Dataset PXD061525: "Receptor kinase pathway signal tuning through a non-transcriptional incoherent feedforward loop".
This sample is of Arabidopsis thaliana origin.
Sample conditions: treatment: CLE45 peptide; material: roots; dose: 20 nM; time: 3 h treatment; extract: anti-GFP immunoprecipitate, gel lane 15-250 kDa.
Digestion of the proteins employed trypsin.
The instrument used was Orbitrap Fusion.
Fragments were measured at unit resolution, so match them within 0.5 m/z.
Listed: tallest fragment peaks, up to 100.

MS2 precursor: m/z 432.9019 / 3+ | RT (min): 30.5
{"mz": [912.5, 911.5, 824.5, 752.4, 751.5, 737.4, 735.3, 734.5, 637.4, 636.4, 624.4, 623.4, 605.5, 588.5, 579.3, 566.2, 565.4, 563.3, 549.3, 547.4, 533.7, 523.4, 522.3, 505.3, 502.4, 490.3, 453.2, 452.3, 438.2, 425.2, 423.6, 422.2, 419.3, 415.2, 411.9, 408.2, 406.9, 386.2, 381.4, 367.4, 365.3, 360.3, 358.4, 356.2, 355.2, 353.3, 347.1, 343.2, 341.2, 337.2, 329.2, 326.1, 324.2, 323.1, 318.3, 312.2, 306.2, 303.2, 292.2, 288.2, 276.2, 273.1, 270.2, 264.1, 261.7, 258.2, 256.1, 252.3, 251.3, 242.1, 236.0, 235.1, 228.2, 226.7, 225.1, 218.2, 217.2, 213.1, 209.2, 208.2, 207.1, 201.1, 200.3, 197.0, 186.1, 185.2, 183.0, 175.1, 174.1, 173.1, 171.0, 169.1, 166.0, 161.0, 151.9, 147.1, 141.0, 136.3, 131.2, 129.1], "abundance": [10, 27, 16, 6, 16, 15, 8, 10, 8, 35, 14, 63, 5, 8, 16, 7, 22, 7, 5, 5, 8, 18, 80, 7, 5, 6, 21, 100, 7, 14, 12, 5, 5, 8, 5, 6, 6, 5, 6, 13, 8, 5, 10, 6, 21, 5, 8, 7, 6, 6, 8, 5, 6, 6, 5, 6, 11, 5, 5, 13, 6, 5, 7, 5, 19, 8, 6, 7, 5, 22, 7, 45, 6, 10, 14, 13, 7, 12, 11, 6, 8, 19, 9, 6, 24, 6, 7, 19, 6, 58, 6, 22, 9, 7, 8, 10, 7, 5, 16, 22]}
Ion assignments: 129.1 -> y1-H2O, 147.1 -> y1, 186.1 -> b2, 201.1 -> y2-NH3, 213.1 -> y6^3, 218.2 -> y2, 226.7 -> y4^2, 256.1 -> b3-NH3, 273.1 -> b3, 337.2 -> y3-H2O, 355.2 -> y3, 356.2 -> y3 isotope, 386.2 -> b4, 452.3 -> y4, 453.2 -> y4 isotope, 565.4 -> y5, 566.2 -> y5 isotope, 636.4 -> y6, 637.4 -> y6 isotope, 737.4 -> y7, 824.5 -> y8, 911.5 -> y9, 912.5 -> y9 isotope
First choice: GQSLSSTALPHAK
ID confidence: very high
Competing matches: none
Precursor error: +0.4 ppm; Share of listed intensity explained: 33%; Bond coverage: 11 of 12; Stretches of unproven order: G1-Q2